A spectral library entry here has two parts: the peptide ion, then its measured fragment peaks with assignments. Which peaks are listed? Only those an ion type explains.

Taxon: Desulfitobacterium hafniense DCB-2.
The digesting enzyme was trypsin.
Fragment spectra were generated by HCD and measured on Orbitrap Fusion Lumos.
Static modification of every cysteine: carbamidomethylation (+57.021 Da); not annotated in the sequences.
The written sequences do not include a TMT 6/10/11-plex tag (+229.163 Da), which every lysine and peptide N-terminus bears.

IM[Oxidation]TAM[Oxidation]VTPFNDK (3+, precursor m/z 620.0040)
<pre>
120.081 0.148 (imm. F)
183.114 0.044 (int(VT-H2O))
201.124 0.140 (int(VT))
217.135 0.371 (int(PF-CO))
219.117 0.080 (int(M[Oxidation]V-CO))
230.171 0.691 (whole tag)
245.130 0.115 (int(PF))
247.112 0.085 (int(M[Oxidation]V))
315.261 0.215 (a1)
343.256 0.211 (b1)
348.160 0.033 (int(M[Oxidation]VT))
359.173 0.047 (int(PFN))
376.278 0.756 (y1)
425.239 0.093 (y5++)
426.294 0.044 (b2-CH4SO)
474.200 0.042 (int(PFND))
490.293 0.185 (b2)
491.305 0.281 (y2)
527.342 0.111 (b3-CH4SO)
563.345 0.055 (a3)
573.330 0.146 (b3-H2O)
588.323 0.089 (y3-NH3)
591.340 0.459 (b3)
598.379 0.283 (b4-CH4SO)
605.349 0.731 (y3)
634.382 0.115 (a4)
644.368 0.108 (b4-H2O)
662.378 0.742 (b4)
735.391 0.036 (y4-NH3)
745.415 0.426 (b5-CH4SO)
752.417 0.409 (y4)
809.413 0.576 (b5)
832.445 0.057 (y5-NH3)
844.484 0.157 (b6-CH4SO)
849.470 1.000 (y5)
880.487 0.039 (a6)
908.481 0.116 (b6)
945.531 0.093 (b7-CH4SO)
950.519 0.061 (y6)
1009.531 0.049 (b7)
</pre>
Certainty: 99%

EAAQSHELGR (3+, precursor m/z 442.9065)
<pre>
101.071 0.083 (imm. Q)
102.055 0.060 (imm. E)
110.072 1.000 (imm. H)
112.087 0.027 (imm. R-NH3)
157.109 0.017 (y1-H2O)
158.093 0.098 (y1-NH3)
175.119 0.296 (y1)
197.104 0.070 (int(SH-CO))
207.088 0.027 (int(SH-H2O))
215.115 0.064 (y2-NH3)
225.099 0.081 (int(SH))
230.171 0.203 (whole tag)
232.141 0.092 (y2)
239.114 0.038 (int(HE-CO))
249.099 0.032 (int(HE-H2O))
267.110 0.087 (int(HE))
306.168 0.103 (y5++)
331.220 0.048 (a1)
336.131 0.040 (int(SHE-H2O))
340.679 0.030 (y6-H2O++)
345.226 0.263 (y3)
354.142 0.060 (int(SHE))
359.214 0.195 (b1)
362.182 0.022 (int(HEL-H2O))
380.193 0.021 (int(HEL))
402.256 0.076 (a2)
404.711 0.033 (y7-H2O++)
430.252 0.455 (b2)
437.232 0.023 (precursor-NH3+++)
456.258 0.098 (y4-H2O)
457.240 0.018 (y4-NH3)
473.294 0.100 (a3)
474.269 0.344 (y4)
501.289 0.394 (b3)
601.353 0.122 (a4)
611.328 0.140 (y5)
629.348 0.224 (b4)
688.386 0.062 (a5)
698.363 0.165 (y6)
716.380 0.149 (b5)
809.392 0.023 (y7-NH3)
897.454 0.022 (y8)
</pre>
Certainty: 99%

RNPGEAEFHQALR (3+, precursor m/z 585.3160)
<pre>
102.055 0.163 (imm. E)
110.072 0.954 (imm. H)
112.087 0.074 (imm. R-NH3)
120.081 0.310 (imm. F)
155.082 0.064 (int(PG))
158.093 0.128 (y1-NH3)
173.093 0.065 (int(EA-CO))
175.120 0.875 (y1)
193.640 0.249 (b1++)
201.088 0.118 (int(EA))
212.104 0.075 (int(NP))
230.171 0.429 (whole tag)
250.662 0.235 (b2++)
257.141 0.076 (int(FH-CO))
271.178 0.148 (y2-NH3)
284.125 0.111 (int(PGE))
285.136 0.164 (int(FH))
288.204 0.117 (y2)
319.187 0.152 (b4-NH3++)
327.699 0.204 (b4++)
359.241 0.585 (y3)
386.273 0.095 (b1)
392.221 0.589 (b5++)
414.179 0.178 (int(EFH))
427.740 0.121 (b6++)
470.274 0.078 (y4-NH3)
483.290 0.501 (b2-NH3)
492.261 1.000 (b7++)
500.316 0.097 (b2)
565.795 0.891 (b8++)
579.642 0.211 (precursor-NH3+++)
634.325 0.518 (b9++)
637.365 0.250 (b4-NH3)
755.440 0.083 (a5)
766.408 0.336 (b5-NH3)
783.434 0.186 (b5)
837.445 0.201 (b6-NH3)
854.472 0.161 (b6)
883.443 0.086 (y7-NH3)
955.519 0.238 (a7)
966.487 0.307 (b7-NH3)
983.514 0.574 (b7)
1102.589 0.333 (a8)
1113.556 0.127 (b8-NH3)
1130.584 0.435 (b8)
</pre>
Certainty: 99%